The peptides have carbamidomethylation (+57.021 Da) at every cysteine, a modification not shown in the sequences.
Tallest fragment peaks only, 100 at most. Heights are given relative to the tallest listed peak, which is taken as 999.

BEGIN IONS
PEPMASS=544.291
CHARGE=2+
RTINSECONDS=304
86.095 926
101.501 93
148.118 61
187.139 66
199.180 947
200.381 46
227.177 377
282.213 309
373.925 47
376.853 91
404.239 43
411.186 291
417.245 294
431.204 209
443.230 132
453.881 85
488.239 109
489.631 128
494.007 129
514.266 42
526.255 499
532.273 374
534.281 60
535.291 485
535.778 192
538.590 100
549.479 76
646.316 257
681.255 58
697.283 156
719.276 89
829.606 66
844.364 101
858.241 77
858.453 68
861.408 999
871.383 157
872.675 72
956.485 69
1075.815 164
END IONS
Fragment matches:
mz,ion
417.245,y4
532.273,y5 +D
646.316,y6 +N
861.408,y8 +TN
431.204,y8++
227.177,b2 +LL
514.266,y5-H2O
956.485,y9-H2O
199.180,a2
535.291,precursor-H2O++
535.778,precursor-NH3++
86.095,L/I immonium
Sequence: LLTNNDGNVK 90%
Monoisotopic mass: 1086.5669 Da | Intensity explained: 61% | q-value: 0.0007 | Neutral mass: 1086.567 Da | Stretches of unproven order: T3-N4, G7-K10

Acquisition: Digestion protease: trypsin. The technique used to fragment the peptides was CID.